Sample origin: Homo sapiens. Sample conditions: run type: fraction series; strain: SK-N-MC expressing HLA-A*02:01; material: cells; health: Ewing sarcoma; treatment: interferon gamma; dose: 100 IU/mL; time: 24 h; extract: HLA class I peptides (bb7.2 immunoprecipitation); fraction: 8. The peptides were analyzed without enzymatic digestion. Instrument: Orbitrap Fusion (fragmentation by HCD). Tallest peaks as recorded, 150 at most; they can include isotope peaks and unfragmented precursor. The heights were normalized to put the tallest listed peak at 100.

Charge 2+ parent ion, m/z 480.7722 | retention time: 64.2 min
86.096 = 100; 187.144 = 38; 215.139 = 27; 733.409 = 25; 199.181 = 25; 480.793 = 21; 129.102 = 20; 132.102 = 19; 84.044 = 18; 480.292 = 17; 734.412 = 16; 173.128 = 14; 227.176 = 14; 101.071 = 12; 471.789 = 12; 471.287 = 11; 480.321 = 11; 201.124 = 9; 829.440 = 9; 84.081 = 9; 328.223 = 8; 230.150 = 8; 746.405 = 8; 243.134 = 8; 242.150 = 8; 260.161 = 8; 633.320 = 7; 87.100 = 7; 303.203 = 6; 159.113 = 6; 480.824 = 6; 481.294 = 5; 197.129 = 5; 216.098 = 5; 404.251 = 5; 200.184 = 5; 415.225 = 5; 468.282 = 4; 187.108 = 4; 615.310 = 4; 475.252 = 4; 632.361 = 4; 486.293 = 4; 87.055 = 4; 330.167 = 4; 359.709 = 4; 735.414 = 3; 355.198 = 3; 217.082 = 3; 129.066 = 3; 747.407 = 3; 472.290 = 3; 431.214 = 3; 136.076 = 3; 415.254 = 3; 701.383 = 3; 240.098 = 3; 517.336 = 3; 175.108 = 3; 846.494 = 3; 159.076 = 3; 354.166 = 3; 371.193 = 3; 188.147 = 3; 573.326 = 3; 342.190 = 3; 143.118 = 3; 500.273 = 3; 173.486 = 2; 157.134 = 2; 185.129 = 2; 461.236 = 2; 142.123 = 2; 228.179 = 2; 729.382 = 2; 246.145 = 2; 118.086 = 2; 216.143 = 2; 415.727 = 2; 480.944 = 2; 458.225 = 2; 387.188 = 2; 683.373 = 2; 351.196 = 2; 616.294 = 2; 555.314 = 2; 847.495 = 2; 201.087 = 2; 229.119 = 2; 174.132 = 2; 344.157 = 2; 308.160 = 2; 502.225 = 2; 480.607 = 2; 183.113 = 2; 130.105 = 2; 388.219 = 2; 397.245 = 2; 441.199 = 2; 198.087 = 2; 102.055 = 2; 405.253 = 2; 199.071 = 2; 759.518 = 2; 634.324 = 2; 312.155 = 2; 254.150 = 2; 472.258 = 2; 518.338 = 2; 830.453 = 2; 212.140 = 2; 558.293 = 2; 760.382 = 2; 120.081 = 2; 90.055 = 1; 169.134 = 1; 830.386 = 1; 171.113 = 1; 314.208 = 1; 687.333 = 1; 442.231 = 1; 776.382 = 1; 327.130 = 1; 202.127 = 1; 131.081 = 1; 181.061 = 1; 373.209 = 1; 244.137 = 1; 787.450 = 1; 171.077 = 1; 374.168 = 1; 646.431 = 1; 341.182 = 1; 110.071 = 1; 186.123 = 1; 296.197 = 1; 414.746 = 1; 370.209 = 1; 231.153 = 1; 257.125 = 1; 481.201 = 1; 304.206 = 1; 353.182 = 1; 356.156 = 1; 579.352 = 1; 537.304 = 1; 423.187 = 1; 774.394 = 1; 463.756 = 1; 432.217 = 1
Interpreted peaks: 86.096 is immonium L/I, 187.144 is a2, 215.139 is b2, 132.102 is y1, 84.044 is immonium Q-NH3, 173.128 is int(IS-CO), 101.071 is immonium Q, 201.124 is int(IS), 829.440 is b8, 328.223 is b3, 746.405 is y7, 243.134 is y2-NH3, 242.150 is y2-H2O, 260.161 is y2, 633.320 is y6, 87.100 is immonium L/I M+1, 197.129 is b2-H2O, 216.098 is int(SQ), 468.282 is b5-H2O, 615.310 is y6-H2O, 475.252 is y4, 486.293 is b5, 747.407 is y7 M+1, 415.254 is b4, 701.383 is b7, 159.076 is int(SA), 371.193 is y3-NH3, 188.147 is a2 M+1, 573.326 is b6, 729.382 is y7-NH3, 216.143 is b2 M+1, 458.225 is y4-NH3, 683.373 is b7-H2O, 616.294 is y6-NH3, 555.314 is b6-H2O, 174.132 is int(IS-CO) M+1, 344.157 is int(SQQ), 183.113 is int(IS-H2O), 388.219 is y3, 397.245 is b4-H2O, 198.087 is int(SQ-H2O), 634.324 is y6 M+1, 472.258 is precursor-NH3 2+, 314.208 is int(LIS), 202.127 is int(IS) M+1, 131.081 is int(SA-CO), 244.137 is y2-NH3 M+1, 374.168 is int(SASQ), 296.197 is int(LIS-H2O), 370.209 is y3-H2O, 257.125 is int(QQ)
Sequence: TLISASQQL
Estimated probability: 99%
Also possible: none
PTMs: none; Theoretical neutral mass: 959.5288 Da; Explained intensity: 50%; Bond coverage: 7 of 8; From protein: Inhibitor of nuclear factor kappa-B kinase subunit alpha (CHUK, O15111); Position in protein: 468-476; Organism: Homo sapiens; Stretches of unproven order: T1-L2
Further peaks fit a co-eluting peptide: ILTDITKGV [z=2] - 118.086 is y1, 175.108 is y2, 227.176 is b2, 303.203 is y3, 404.251 is y4, 517.336 is y5, 632.361 is y6, 733.409 is y7, 846.494 is y8